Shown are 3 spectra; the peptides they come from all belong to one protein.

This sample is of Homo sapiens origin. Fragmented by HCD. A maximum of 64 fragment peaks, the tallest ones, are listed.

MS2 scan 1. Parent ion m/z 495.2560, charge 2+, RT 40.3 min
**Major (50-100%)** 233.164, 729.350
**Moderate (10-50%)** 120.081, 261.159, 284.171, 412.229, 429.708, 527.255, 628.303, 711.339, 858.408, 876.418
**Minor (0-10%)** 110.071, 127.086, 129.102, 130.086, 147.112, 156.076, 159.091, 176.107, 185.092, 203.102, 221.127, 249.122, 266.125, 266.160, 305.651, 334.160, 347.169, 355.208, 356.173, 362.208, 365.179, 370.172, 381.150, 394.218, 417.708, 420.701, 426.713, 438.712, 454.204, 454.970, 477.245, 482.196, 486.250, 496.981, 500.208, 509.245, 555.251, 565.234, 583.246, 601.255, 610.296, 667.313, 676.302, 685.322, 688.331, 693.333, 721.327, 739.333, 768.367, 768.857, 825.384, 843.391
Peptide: LFTTDGAHK - 0.99
Fragment assignments:
| m/z | ion |
|---|---|
| 147.112 | y1 |
| 284.171 | y2 |
| 355.208 | y3 |
| 412.229 | y4 |
| 527.255 | y5 |
| 628.303 | y6 |
| 729.350 | y7 |
| 365.179 | y7^2+ |
| 876.418 | y8 |
| 438.712 | y8^2+ |
| 261.159 | b2 |
| 362.208 | b3 |
| 843.391 | b8 |
| 129.102 | y1-H2O |
| 130.086 | y1-NH3 |
| 266.160 | y2-H2O |
| 394.218 | y4-H2O |
| 509.245 | y5-H2O |
| 610.296 | y6-H2O |
| 305.651 | y6-H2O^2+ |
| 711.339 | y7-H2O |
| 356.173 | y7-H2O^2+ |
| 858.408 | y8-H2O |
| 429.708 | y8-H2O^2+ |
| 688.331 | b7-H2O |
| 825.384 | b8-H2O |
| 233.164 | a2 |
| 486.250 | p-H2O^2+ |
| 185.092 | internal-TT-H2O |
| 203.102 | internal-TT |
| 221.127 | internal-FT-CO |
| 249.122 | internal-FT |
| 266.125 | internal-GAH |
| 381.150 | internal-DGAH |
| 110.071 | immonium H |
| 120.081 | immonium F |

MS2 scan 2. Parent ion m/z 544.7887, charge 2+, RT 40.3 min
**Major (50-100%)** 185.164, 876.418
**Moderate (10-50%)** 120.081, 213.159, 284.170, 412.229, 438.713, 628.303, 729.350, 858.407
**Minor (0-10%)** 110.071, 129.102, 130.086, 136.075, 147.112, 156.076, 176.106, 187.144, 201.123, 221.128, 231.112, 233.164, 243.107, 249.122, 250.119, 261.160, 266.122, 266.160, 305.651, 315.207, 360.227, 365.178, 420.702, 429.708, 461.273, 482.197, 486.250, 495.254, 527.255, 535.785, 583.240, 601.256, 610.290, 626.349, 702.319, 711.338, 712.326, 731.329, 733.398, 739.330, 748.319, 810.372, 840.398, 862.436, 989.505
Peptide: VLFTTDGAHK - 0.99
Fragment assignments:
| m/z | ion |
|---|---|
| 147.112 | y1 |
| 284.170 | y2 |
| 412.229 | y4 |
| 527.255 | y5 |
| 628.303 | y6 |
| 729.350 | y7 |
| 365.178 | y7^2+ |
| 876.418 | y8 |
| 438.713 | y8^2+ |
| 989.505 | y9 |
| 495.254 | y9^2+ |
| 213.159 | b2 |
| 360.227 | b3 |
| 461.273 | b4 |
| 129.102 | y1-H2O |
| 130.086 | y1-NH3 |
| 266.160 | y2-H2O |
| 610.290 | y6-H2O |
| 305.651 | y6-H2O^2+ |
| 711.338 | y7-H2O |
| 712.326 | y7-NH3 |
| 858.407 | y8-H2O |
| 429.708 | y8-H2O^2+ |
| 486.250 | y9-H2O^2+ |
| 185.164 | a2 |
| 535.785 | p-H2O^2+ |
| 221.128 | internal-FT-CO |
| 231.112 | internal-FT-H2O |
| 233.164 | internal-LF-CO |
| 249.122 | internal-FT |
| 261.160 | internal-LF |
| 266.122 | internal-GAH |
| 110.071 | immonium H |
| 120.081 | immonium F |

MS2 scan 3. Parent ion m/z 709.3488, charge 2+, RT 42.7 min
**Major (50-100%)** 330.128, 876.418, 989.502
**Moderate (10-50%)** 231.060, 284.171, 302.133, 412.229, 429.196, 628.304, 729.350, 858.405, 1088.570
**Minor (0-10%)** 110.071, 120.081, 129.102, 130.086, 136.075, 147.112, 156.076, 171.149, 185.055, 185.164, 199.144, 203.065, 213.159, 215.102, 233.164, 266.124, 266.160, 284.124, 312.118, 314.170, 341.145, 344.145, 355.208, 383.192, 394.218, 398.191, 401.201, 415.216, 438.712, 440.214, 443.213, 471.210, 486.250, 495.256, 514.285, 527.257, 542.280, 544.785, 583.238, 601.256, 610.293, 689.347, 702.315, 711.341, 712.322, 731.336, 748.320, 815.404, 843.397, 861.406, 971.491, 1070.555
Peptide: DDVVLFTTDGAHK - 0.99
Fragment assignments:
| m/z | ion |
|---|---|
| 147.112 | y1 |
| 284.171 | y2 |
| 355.208 | y3 |
| 412.229 | y4 |
| 527.257 | y5 |
| 628.304 | y6 |
| 729.350 | y7 |
| 876.418 | y8 |
| 438.712 | y8^2+ |
| 989.502 | y9 |
| 495.256 | y9^2+ |
| 1088.570 | y10 |
| 544.785 | y10^2+ |
| 231.060 | b2 |
| 330.128 | b3 |
| 429.196 | b4 |
| 542.280 | b5 |
| 689.347 | b6 |
| 129.102 | y1-H2O |
| 130.086 | y1-NH3 |
| 266.160 | y2-H2O |
| 394.218 | y4-H2O |
| 610.293 | y6-H2O |
| 711.341 | y7-H2O |
| 712.322 | y7-NH3 |
| 858.405 | y8-H2O |
| 971.491 | y9-H2O |
| 486.250 | y9-H2O^2+ |
| 1070.555 | y10-H2O |
| 312.118 | b3-H2O |
| 203.065 | a2 |
| 302.133 | a3 |
| 401.201 | a4 |
| 514.285 | a5 |
| 171.149 | internal-VV-CO |
| 185.164 | internal-VL-CO |
| 199.144 | internal-VV |
| 213.159 | internal-VL |
| 215.102 | internal-DV |
| 266.124 | internal-GAH |
| 314.170 | internal-DVV |
| 110.071 | immonium H |
| 120.081 | immonium F |

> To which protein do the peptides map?
Beta-galactosidase (GLB1, P16278).

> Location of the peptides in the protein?
DDVVLFTTDGAHK (213-225), VLFTTDGAHK (216-225), LFTTDGAHK (217-225).

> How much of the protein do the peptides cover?
Out of 677 residues, 13; that is 2%.